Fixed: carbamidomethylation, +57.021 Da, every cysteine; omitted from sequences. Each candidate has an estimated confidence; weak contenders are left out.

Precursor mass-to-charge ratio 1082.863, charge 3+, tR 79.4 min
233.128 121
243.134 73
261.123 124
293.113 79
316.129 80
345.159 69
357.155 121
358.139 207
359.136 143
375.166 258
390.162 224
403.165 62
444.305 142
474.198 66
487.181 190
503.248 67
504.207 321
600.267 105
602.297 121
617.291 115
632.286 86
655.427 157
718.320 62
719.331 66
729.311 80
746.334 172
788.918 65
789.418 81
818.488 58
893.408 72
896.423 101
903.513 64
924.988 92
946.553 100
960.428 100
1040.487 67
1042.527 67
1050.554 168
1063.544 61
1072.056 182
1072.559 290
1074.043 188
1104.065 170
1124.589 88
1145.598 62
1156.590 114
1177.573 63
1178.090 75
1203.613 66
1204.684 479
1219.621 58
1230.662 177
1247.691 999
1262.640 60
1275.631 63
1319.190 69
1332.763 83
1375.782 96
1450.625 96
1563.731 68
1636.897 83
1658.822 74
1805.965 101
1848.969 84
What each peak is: y_5 = 655.427, y_6 = 818.488, y_8 = 946.553, y_11 = 1247.691, y_12 = 1375.782, y_14 = 1636.897, y_16 = 1848.969, y_16^2 = 924.988, y_19^2 = 1104.065, y_20^2 = 1177.573, b_3 = 375.166, b_4 = 504.207, b_5 = 617.291, b_6 = 746.334, b_7 = 893.408, b_8 = 1040.487, y_11-NH3 = 1230.662, y_19-CH4SO^2 = 1072.056, y_20-CH4SO^2 = 1145.598, b_3-H2O = 357.155, b_3-NH3 = 358.139, b_4-NH3 = 487.181, b_5-NH3 = 600.267, b_6-NH3 = 729.311, internal-PY-CO = 233.128, internal-EI = 243.134, internal-PY = 261.123, internal-YE = 293.113, internal-PNM(ox) = 359.136, internal-PDNF = 474.198, internal-PYEI = 503.248, internal-PDNFK = 602.297, y_19-CH4SO^2 iso1 = 1072.559
Plausible peptides:
1. NPYEIEFFPNM(ox)PDNFKPGFGAYPVK(carb)IR (confidence 85%)
2. none of these (confidence 15%)
Elemental formula: C153H216N36O41S; Theoretical neutral mass: 3245.5644 Da; Backbone bonds with an ion: 13 of 26; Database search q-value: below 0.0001; Measured neutral mass: 3245.567 Da

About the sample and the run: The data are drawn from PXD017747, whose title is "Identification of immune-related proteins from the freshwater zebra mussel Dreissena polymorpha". The biological material was derived from Dreissena polymorpha. Protease for the digest: trypsin. The peptides were measured on Q Exactive HF.